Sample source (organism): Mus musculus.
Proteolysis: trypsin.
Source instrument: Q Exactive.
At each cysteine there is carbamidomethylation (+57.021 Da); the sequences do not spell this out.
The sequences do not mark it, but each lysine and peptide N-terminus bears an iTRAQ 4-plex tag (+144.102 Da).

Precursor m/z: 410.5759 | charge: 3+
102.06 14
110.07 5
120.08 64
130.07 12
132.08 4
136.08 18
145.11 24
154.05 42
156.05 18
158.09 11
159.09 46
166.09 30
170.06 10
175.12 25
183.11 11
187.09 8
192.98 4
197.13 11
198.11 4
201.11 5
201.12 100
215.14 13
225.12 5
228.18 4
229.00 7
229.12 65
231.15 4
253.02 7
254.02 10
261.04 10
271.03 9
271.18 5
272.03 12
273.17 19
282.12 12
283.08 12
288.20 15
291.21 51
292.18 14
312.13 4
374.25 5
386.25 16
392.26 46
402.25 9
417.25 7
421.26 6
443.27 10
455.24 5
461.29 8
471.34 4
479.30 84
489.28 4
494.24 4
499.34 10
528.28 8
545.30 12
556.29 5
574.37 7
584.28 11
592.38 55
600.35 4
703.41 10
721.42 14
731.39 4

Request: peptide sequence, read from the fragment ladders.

Precursor at m/z 410.5759 and 3+, hence neutral mass 1228.706 Da.

y ladder, starting at 19.018 for water plus a proton, read from the C-terminus:
y1 175.12: +156.10 = R
y2 288.20: +113.08 = L/I
y3 417.25: +129.05 = E
y4 545.30: +128.05 = Q
y5 731.39: +186.09 = W
From the final y ion to the whole peptide (MH+): 498.32 = unidentified residues

b ions: N-terminus first, starting mass one proton (1.007):
b1 273.17: +272.16 = Q with the terminal +144.10
b2 386.25: +113.08 = L/I
b3 499.34: +113.09 = L/I

Record: peptide QLLWQELR, matched; mass 1228.705 Da, calculated. These steps cannot tell L from I.

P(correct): 0.99
Labelled peaks: immonium E = 102.06, intact tag = 145.11, y1-NH3 = 158.09, immonium W = 159.09, y1 = 175.12, y2-NH3 = 271.18, b1 = 273.17, y2 = 288.20, b2 = 386.25, y3 = 417.25, a3 = 471.34, b3 = 499.34, y4-NH3 = 528.28, y4 = 545.30, y5 = 731.39